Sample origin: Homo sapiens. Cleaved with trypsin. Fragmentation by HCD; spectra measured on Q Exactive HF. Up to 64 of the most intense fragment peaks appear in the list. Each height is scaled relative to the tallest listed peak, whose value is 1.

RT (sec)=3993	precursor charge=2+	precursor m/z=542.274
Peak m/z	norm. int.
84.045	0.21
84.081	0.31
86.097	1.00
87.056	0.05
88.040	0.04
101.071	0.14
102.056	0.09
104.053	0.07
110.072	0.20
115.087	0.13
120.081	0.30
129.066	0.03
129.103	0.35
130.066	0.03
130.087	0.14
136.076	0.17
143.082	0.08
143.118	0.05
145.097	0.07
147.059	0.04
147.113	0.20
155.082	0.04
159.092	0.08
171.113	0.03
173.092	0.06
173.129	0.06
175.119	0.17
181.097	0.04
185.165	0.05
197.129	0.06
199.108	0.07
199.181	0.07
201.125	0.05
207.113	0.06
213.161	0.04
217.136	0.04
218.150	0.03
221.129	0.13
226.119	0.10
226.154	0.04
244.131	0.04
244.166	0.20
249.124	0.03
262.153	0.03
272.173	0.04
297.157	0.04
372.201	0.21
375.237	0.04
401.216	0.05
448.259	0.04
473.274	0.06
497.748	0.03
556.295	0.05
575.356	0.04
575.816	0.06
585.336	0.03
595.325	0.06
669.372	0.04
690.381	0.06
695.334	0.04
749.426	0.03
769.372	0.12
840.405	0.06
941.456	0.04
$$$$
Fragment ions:
147.11  y(1)
244.17  y(2)
448.26  y(4)
595.33  y(5)
769.37  y(6)
840.41  y(7)
941.46  y(8)
143.08  b(2)
244.13  b(3)
129.10  y(1)-H2O
130.09  y(1)-NH3
226.15  y(2)-H2O
497.75  y(9)-H2O++
226.12  b(3)-H2O
297.16  b(4)-H2O
115.09  a(2)
84.08  Imm-K-NH3
120.08  Imm-F
Possible sequences: {"AATAC(pam)FGFPK": 0.90}
Formula: C50H74N12O13S
Theoretical neutral mass: 1082.5219 Da
Intensity explained: 36%